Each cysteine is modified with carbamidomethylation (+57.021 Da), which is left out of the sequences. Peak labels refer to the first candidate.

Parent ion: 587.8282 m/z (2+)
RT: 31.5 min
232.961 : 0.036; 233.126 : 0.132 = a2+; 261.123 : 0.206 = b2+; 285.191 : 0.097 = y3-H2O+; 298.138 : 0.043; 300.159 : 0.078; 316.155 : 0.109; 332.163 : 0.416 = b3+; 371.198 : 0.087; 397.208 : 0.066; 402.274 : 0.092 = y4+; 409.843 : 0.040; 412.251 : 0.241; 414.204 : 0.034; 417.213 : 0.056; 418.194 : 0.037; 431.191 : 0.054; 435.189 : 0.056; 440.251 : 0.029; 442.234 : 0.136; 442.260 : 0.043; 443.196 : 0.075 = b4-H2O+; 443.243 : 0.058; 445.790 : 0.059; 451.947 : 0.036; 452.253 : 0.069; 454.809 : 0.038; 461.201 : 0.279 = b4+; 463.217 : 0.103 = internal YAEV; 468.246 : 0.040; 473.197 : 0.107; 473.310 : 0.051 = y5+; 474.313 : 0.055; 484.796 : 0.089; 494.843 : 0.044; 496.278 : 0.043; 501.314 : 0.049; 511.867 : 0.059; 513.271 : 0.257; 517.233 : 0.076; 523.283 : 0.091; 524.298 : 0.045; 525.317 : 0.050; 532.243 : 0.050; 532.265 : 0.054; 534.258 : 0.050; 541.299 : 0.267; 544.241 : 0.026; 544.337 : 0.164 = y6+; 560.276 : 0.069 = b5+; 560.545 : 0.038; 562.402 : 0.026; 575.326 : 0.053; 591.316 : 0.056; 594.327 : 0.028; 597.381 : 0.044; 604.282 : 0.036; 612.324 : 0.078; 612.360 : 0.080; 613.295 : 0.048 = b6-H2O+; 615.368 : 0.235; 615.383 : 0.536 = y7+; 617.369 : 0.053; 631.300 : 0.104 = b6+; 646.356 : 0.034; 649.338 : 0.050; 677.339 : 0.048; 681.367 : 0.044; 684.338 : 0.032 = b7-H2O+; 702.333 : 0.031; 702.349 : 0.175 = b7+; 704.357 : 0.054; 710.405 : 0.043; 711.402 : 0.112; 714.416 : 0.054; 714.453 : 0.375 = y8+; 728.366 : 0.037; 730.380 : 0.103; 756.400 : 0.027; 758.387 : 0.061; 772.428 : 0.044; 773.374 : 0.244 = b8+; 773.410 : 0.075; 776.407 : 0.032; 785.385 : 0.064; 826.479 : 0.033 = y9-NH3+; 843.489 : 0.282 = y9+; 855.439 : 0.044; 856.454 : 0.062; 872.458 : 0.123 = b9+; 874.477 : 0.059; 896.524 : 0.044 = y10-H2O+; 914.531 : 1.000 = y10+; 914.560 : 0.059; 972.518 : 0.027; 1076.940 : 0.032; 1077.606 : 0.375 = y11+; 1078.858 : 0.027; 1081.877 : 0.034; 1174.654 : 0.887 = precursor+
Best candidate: PYAEVAAAVVGK 0.99
Precursor error: +2.1 ppm
Explained intensity: 55%
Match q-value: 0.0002
From protein: Threonine synthase (CCNA_03510, A0A0H3CCG0)
Precursor neutral mass: 1173.642 Da

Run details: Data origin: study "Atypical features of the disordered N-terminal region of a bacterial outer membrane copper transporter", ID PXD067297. Taxonomy: Caulobacter vibrioides NA1000. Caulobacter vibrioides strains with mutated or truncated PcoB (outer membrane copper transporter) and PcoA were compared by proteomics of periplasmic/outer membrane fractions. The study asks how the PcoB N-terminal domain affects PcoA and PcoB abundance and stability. Sample conditions: strain: NA1000; medium: PYE. Proteins were cut into peptides with trypsin. These spectra were measured on timsTOF Pro.